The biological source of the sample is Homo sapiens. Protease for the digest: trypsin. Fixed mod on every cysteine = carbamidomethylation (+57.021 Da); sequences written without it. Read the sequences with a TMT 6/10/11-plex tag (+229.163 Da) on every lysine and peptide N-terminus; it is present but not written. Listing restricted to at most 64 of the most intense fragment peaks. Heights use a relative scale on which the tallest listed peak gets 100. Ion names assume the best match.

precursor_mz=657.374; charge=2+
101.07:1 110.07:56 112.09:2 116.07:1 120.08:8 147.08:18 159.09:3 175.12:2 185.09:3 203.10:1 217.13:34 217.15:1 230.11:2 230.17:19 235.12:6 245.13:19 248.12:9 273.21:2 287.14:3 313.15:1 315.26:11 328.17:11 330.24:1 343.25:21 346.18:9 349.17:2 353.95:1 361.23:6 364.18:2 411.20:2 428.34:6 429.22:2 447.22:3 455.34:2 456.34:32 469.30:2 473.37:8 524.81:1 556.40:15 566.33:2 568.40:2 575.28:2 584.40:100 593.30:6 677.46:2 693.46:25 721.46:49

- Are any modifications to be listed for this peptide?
  Negative.

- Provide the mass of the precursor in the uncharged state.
  The m/z less the proton mass (1.00728), all multiplied by 2, is 1312.733 Da.

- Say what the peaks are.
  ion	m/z
y1 +Q	147.08
y2 +T	248.12
y3 +T	349.17
y5 +PF	593.30
b1 +L	343.25
b2 +L	456.34
b3 +Q	584.40
b4 +H	721.46
b4++	361.23
y2-H2O	230.11
y5-H2O	575.28
b7-H2O++	524.81
a1	315.26
a2	428.34
a3	556.40
a4	693.46
int TT-H2O	185.09
int TT	203.10
int PF-CO	217.13
int HP	235.12
int PF	245.13
int PFT-H2O	328.17
int PFT	346.18
int PFTT	447.22
immonium Q	101.07
immonium H	110.07
immonium F	120.08
cleaved tag	230.17

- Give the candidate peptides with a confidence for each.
  LLQHPFTTQ [0.99]

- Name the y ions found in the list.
  y1, y2, y3 and y5.

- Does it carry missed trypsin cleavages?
  No missed cleavages.

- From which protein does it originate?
  Mitogen-activated protein kinase kinase kinase kinase 2 (MAP4K2, Q12851), residues 267 to 275.

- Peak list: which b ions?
  b1, b2, b3 and b4.